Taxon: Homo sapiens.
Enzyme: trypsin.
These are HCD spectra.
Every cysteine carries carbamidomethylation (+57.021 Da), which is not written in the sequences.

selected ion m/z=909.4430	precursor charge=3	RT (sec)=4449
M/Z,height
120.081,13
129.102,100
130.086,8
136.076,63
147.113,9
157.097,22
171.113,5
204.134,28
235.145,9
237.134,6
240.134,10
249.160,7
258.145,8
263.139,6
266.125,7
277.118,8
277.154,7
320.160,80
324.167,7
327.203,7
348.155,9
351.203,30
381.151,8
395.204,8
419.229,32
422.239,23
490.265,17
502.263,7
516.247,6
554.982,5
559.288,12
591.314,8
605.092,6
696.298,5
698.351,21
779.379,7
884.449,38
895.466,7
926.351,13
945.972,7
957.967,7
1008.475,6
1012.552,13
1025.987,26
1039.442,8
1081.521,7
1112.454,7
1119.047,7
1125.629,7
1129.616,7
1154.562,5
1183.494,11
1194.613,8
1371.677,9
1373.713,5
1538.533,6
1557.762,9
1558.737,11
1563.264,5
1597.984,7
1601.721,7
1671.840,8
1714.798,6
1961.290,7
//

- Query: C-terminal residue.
  Lysine, symbol K.

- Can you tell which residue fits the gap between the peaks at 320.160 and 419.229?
  The residue matching the gap of 99.069 is valine (V), residue mass 99.068.

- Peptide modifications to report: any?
  Yes, it carries carbamylation on the N-terminus.

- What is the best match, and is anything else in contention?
  (carb)-IYVASVHQDLSDDDIKSVFEAFGK, fairly confident

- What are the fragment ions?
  {"120.08": "imm(F)", "129.10": "a1+", "130.09": "y1-NH3+", "136.08": "imm(Y)", "147.11": "y1+", "157.10": "b1+", "171.11": "internal VA", "204.13": "y2+", "235.15": "internal YV-CO", "237.13": "internal VH", "240.13": "internal VAS-H2O", "258.15": "internal VAS", "263.14": "internal YV", "266.13": "internal HQ", "277.12": "internal FE", "320.16": "b2+", "324.17": "internal SVH", "348.16": "internal FEA", "351.20": "y3+", "381.15": "internal HQD", "395.20": "internal ASVH", "419.23": "b3+", "422.24": "y4+", "490.27": "b4+", "559.29": "b5-H2O+", "698.35": "y6+", "779.38": "y14++", "884.45": "y8+", "1012.55": "y9+", "1025.99": "y18++", "1119.05": "y20++", "1125.63": "y10+", "1154.56": "y21++", "1557.76": "y14+", "1601.72": "b14+", "1714.80": "b15+"}

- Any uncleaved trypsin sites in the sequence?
  Yes, 1: after K16.

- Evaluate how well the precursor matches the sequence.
  The theoretical value, m/z 909.4485, yields a relative error of -6.0 ppm.